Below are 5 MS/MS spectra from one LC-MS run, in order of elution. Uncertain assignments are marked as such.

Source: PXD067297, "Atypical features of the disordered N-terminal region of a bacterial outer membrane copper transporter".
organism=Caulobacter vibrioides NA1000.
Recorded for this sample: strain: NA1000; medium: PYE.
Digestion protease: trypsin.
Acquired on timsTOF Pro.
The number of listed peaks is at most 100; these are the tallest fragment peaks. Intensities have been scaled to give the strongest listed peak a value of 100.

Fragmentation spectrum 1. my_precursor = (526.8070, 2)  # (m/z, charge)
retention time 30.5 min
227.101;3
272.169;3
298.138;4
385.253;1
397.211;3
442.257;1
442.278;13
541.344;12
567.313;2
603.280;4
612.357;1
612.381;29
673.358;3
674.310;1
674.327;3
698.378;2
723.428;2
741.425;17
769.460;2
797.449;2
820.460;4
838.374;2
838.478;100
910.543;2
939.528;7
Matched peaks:
272.169: y2 +PR
385.253: y3 +L
442.278: y4 +G
541.344: y5 +V
612.381: y6 +A
741.425: y7 +E
838.478: y8 +P
939.528: y9 +T
820.460: y8-H2O
227.101: int(PE)
298.138: int(PEA)
567.313: int(PEAVGL)
Candidate sequences:
1. ITPEAVGLPR (confidence 99%)

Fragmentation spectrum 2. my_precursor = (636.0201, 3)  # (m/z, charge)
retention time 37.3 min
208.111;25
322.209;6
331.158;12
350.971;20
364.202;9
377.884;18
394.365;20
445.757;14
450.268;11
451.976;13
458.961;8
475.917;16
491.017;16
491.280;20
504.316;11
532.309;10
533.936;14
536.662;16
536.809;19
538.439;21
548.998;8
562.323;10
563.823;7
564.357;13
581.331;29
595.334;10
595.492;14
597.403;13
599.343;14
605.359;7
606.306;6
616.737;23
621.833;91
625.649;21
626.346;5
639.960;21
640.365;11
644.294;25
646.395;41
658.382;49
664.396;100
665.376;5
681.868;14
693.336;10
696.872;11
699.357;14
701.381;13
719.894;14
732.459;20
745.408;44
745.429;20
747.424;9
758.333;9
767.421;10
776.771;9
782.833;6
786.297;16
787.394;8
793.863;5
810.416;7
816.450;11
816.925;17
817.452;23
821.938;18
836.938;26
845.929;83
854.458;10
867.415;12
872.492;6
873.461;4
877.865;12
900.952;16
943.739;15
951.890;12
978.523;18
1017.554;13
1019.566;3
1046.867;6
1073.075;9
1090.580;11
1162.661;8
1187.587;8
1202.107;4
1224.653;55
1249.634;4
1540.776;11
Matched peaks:
658.382: y6
745.408: y7 +S
816.450: y8 +A
621.833: y12²⁺
719.894: y14²⁺ +PV
664.396: b6
445.757: b8²⁺ +PE
581.331: b11²⁺ +SIA
640.365: y6-H2O
364.202: y7-H2O²⁺
1224.653: y12-H2O
767.421: y15-H2O²⁺
450.268: b4-H2O
646.395: b6-H2O
872.492: b8-H2O
873.461: b8-NH3
536.809: b10-H2O²⁺
504.316: int(PLPVP)
Candidate sequences:
1. EKPLPVPESIASPALTEK (confidence 90%)

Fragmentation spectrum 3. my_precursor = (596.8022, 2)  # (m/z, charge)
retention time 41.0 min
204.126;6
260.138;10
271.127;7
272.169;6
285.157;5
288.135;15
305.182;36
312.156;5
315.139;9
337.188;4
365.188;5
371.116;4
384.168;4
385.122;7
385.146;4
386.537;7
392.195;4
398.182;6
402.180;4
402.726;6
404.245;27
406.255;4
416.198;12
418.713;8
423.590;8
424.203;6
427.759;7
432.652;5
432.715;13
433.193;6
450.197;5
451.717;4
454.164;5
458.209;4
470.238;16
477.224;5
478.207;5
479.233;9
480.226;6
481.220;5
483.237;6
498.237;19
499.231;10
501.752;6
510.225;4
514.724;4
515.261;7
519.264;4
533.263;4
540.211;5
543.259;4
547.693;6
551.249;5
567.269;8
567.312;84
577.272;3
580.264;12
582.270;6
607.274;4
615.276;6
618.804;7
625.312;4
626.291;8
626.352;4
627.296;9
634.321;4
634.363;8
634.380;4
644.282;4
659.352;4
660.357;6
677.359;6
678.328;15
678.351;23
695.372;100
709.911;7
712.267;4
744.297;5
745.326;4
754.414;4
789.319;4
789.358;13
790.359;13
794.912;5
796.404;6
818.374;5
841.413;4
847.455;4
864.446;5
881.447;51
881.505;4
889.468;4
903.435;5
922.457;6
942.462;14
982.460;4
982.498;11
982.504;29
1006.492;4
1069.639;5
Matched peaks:
305.182: y3 +TGK
404.245: y4 +V
567.312: y5 +Y
695.372: y6 +Q
881.447: y7 +W
982.498: y8 +T
312.156: b3 +[-17.0265]-QVT
498.237: b4 +W
626.291: b5 +Q
789.358: b6 +Y
677.359: y6-H2O
678.351: y6-NH3
432.715: y7-NH3²⁺
483.237: y8-NH3²⁺
480.226: b4-H2O
470.238: a4
260.138: int(TW-CO)
288.135: int(TW)
478.207: int(WQY)
515.261: int(VTWQ)
577.272: int(WQYV)
Candidate sequences:
1. [-17.0265]-QVTWQYVTGK (confidence 99%)

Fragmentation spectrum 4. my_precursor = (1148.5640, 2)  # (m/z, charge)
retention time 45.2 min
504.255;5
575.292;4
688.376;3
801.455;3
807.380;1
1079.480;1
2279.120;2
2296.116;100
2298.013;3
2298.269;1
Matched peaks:
504.255: y5
575.292: y6 +A
688.376: y7 +L
801.455: y8 +L
1079.480: b10
2296.116: p
Candidate sequences:
1. IGYASADQSWTESVLLAGQSGR (confidence 60%)

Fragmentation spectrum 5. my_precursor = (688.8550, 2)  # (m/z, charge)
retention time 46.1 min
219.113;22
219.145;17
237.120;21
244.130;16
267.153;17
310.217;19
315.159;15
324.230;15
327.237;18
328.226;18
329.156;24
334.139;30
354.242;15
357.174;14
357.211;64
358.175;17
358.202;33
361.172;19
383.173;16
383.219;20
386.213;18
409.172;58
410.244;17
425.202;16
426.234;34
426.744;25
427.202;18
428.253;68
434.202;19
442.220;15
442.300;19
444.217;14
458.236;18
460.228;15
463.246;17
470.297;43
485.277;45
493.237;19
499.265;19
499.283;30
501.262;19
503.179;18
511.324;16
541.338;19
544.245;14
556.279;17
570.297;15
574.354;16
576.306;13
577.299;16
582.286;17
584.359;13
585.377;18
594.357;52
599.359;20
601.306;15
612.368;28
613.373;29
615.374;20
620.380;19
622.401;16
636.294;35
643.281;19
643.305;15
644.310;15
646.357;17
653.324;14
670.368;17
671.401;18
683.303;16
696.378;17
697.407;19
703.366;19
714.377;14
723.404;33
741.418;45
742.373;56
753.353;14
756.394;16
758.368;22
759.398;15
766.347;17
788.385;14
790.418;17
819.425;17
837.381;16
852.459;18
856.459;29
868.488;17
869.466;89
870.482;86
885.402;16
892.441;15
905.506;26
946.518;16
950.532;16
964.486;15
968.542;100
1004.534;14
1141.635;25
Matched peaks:
409.172: y4
636.294: y6 +QV
328.226: b3 +ILT
470.297: b5 +AA
541.338: b6 +A
612.368: b7 +A
741.418: b8 +E
869.466: b9 +Q
968.542: b10 +V
310.217: b3-H2O
594.357: b7-H2O
723.404: b8-H2O
852.459: b9-NH3
950.532: b10-H2O
442.300: a5
244.130: int(TAA)
334.139: int(FAD)
357.174: int(EQV)
357.211: int(LTAA)
Candidate sequences:
1. ILTAAAAEQVFADG (confidence 99%)